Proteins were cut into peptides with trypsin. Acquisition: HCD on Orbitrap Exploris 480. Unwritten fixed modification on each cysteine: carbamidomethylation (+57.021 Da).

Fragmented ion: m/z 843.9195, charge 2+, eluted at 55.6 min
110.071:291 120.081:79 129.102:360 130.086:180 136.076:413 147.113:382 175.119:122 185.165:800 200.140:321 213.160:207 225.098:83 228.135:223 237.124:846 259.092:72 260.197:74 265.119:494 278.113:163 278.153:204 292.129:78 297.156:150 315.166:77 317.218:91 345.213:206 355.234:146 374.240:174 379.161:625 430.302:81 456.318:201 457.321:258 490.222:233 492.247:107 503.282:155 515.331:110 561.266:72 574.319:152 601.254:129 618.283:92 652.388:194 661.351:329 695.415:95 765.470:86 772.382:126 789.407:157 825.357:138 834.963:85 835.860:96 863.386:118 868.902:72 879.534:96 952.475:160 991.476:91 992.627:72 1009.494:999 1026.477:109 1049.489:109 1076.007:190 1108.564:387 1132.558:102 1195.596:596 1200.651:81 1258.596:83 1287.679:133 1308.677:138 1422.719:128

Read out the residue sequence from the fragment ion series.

The precursor's neutral mass is 1685.824 Da, given m/z 843.9195 and charge 2+.

y fragments, read from the C-terminus, starting with one water and one proton (19.018):
y1 147.113: +128.095 = K
y2 260.197: +113.084 = L/I
y3 374.240: +114.043 = N
y4 503.282: +129.042 = E
y5 574.319: +71.037 = A
y6 661.351: +87.032 = S
y7 789.407: +128.056 = Q
y8 952.475: +163.068 = Y
y9 1009.494: +57.019 = G
y10 1108.564: +99.070 = V
y11 1195.596: +87.032 = S
y12 1308.677: +113.081 = L/I
y13 1422.719: +114.042 = N
Step from the last y ion to MH+: 264.11 = possibly T + Y (order not shown)

Stepping through the b ions from the N-terminus, beginning from a proton (1.007):
b2 265.119: +264.112 = possibly T + Y (order not shown)
b3 379.161: +114.042 = N
b4 492.247: +113.086 = L/I

So far the sequence reads <gap 264.112>NLSVGYQSAENLK, with masses in place of the unread parts. Each L may be isoleucine.

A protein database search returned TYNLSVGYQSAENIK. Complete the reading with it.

264.112: TY, 264.111 by calculation
The peptide's calculated mass is 1685.826 Da.

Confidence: firm
Peak labels: 129.102 [y1-H2O]; 130.086 [y1-NH3]; 136.076 [imm Y]; 147.113 [y1]; 200.140 [internal NL-CO]; 228.135 [internal NL]; 237.124 [a2]; 260.197 [y2]; 265.119 [b2]; 278.113 [internal YN]; 292.129 [internal YQ]; 297.156 [internal NLS-H2O]; 315.166 [internal NLS]; 374.240 [y3]; 379.161 [b3]; 492.247 [b4]; 503.282 [y4]; 561.266 [b5-H2O]; 574.319 [y5]; 661.351 [y6]; 772.382 [y7-NH3]; 789.407 [y7]; 952.475 [y8]; 991.476 [y9-H2O]; 1009.494 [y9]; 1108.564 [y10]; 1195.596 [y11]; 1308.677 [y12]; 1422.719 [y13]